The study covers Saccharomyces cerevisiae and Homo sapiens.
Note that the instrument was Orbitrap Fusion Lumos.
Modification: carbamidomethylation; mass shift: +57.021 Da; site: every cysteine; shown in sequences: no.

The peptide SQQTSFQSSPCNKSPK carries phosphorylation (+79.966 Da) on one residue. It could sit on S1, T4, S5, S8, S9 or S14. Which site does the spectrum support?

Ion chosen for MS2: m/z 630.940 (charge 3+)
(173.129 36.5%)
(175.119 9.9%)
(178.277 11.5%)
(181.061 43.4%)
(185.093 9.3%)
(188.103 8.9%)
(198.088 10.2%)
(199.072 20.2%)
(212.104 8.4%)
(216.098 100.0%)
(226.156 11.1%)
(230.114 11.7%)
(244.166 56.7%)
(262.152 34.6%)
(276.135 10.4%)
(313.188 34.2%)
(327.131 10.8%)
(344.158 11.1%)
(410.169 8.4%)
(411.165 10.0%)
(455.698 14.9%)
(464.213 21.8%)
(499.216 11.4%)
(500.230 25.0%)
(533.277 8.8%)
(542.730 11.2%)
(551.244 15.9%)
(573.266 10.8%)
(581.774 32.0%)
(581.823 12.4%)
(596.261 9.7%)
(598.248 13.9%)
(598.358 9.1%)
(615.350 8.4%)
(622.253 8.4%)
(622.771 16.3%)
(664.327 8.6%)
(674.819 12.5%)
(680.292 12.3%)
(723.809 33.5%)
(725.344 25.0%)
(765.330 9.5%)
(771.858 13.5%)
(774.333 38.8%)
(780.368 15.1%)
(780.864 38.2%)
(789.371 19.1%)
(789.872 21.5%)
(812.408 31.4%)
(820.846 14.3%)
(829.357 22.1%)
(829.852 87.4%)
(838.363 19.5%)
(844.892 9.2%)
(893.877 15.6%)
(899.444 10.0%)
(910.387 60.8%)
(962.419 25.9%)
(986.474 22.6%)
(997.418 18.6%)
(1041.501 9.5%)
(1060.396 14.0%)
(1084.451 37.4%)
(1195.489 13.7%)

The site that agrees with y3 at 411.165, y7^2 at 455.698 and y7 at 910.387 is S14 and not S9. Evidence: y7^2 at 455.698, y7 at 910.387 and y8 at 997.418. Fits S14. Does not fit S8. There is a fit between y7 at 910.387, y8 at 997.418 and y9 at 1084.451 and S14, and none between y7 at 910.387, y8 at 997.418 and y9 at 1084.451 and S5. S14 carries the modification: SQQTSFQSSPCNKS(+79.97)PK.

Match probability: 99%
Assignments:
y2 +PK 244.166
y3 +S(+79.97) 411.165
y7 910.387
y7^2 455.698
y8 +S 997.418
y8^2 499.216
y9 +S 1084.451
y9^2 542.730
y11^2 +FQ 680.292
y12^2 +S 723.809
y13^2 +T 774.333
y14^2 +Q 838.363
b2 +SQ 216.098
b3 +Q 344.158
y2-18 226.156
y3-98 313.188
y7-98 812.408
y8-98 899.444
y9-98 986.474
y10-17 1195.489
y10-17^2 598.248
y12-98^2 674.819
y13-98^2 725.344
y13-18^2 765.330
y14-18^2 829.357
y14-17^2 829.852
y15-17^2 893.877
b2-18 198.088
b2-17 199.072
b3-17 327.131
a2 188.103
int. SP 185.093
int. QT-18 212.104
int. QT 230.114
int. FQ 276.135
int. QTSF 464.213
int. PCNK 500.230